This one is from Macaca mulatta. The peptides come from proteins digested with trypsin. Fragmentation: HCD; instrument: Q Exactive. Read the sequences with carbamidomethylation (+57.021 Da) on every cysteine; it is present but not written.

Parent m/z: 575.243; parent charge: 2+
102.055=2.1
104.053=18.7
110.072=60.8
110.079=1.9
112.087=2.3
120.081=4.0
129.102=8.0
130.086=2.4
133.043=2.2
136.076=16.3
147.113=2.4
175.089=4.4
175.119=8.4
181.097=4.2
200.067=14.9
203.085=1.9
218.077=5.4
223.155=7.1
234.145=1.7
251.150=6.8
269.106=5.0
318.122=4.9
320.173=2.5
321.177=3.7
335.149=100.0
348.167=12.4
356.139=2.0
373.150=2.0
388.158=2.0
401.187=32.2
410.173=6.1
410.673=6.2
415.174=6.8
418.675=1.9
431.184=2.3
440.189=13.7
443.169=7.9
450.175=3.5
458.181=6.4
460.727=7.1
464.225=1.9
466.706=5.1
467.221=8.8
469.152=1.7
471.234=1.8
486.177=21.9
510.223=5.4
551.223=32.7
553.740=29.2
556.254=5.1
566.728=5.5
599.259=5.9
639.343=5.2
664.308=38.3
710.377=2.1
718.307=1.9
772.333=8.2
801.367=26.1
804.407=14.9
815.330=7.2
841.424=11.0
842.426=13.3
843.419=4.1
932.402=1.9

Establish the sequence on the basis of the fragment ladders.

Converting the precursor at m/z 575.243 (2+) to neutral mass gives 1148.471 Da.

The y series is read from the C-terminus and starts from water plus a proton (19.018):
y1 175.119: +156.101 = R
y2 335.149: +160.030 = C(+57.02)
y3 450.175: +115.026 = D
y4 551.223: +101.048 = T
y5 664.308: +113.085 = L/I
y6 801.367: +137.059 = H
y7 932.402: +131.035 = M
Interval from the last y ion to the full peptide (MH+): 217.08 = an open gap

Beginning at a proton (1.007), read the b ions from the N-terminus:
b2 218.077: +217.070 = a mass that would fit C(+57.02) + G
b4 486.177: +268.100 = a mass that would fit H + M
b5 599.259: +113.082 = L/I
b7 815.330: +216.071 = a mass that would fit D + T, or E + S
How far from the last b ion to MH+ minus water? 316.14 = a mass that would fit C(+57.02) + R

What the steps support is [gap 217.070]MHLTDCR; they leave the rest open. Any L could be I.

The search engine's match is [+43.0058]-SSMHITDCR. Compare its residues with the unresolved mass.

Gap 217.070 -> [+43.0058]-SS (217.070)
Its calculated mass is 1148.470 Da, and the precursor gives 1148.471.

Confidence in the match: good, 90%
Fragment ions: 175.119 [y1] | 335.149 [y2] | 450.175 [y3] | 551.223 [y4] | 664.308 [y5] | 801.367 [y6] | 401.187 [y6^2] | 932.402 [y7] | 466.706 [y7^2] | 510.223 [y8^2] | 218.077 [b2] | 486.177 [b4] | 599.259 [b5] | 815.330 [b7] | 318.122 [y2-NH3] | 200.067 [b2-H2O] | 458.181 [a4] | 566.728 [p-NH3^2] | 223.155 [internal HI-CO] | 251.150 [internal HI] | 269.106 [internal MH] | 356.139 [internal SMH] | 467.221 [internal HITD] | 104.053 [M immonium] | 110.072 [H immonium] | 112.087 [R-NH3 immonium] | 133.043 [C(cam) immonium]